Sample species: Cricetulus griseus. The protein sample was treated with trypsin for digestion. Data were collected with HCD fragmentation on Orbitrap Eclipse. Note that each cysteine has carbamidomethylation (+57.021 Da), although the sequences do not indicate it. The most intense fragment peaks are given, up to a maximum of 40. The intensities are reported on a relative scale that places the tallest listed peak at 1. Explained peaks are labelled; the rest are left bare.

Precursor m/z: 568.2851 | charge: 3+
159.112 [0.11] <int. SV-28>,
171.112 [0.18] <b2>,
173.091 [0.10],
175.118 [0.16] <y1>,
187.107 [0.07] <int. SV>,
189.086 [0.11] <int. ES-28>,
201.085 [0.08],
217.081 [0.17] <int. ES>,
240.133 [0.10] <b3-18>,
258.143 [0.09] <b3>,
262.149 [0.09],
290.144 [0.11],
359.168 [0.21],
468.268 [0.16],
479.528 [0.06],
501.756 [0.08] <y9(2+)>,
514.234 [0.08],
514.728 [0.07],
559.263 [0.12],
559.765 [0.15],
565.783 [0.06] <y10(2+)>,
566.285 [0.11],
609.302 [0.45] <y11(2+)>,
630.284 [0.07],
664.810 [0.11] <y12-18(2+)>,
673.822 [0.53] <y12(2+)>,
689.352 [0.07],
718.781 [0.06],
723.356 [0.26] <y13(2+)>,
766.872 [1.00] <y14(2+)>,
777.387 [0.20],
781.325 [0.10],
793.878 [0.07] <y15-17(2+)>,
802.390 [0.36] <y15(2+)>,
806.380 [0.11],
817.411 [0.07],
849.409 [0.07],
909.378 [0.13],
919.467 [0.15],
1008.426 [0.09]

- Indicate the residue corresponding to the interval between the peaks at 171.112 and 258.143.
  Gap: 87.031 | Match: serine (S) | Residue mass: 87.032

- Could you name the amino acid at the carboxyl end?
  That is arginine (R).

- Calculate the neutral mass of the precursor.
  From (m/z − 1.00728) × 3 we get 1701.833 Da.

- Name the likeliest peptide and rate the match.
  VASVESQGQEVSGNRR
Confidence: 99%

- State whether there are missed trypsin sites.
  1, namely after R15.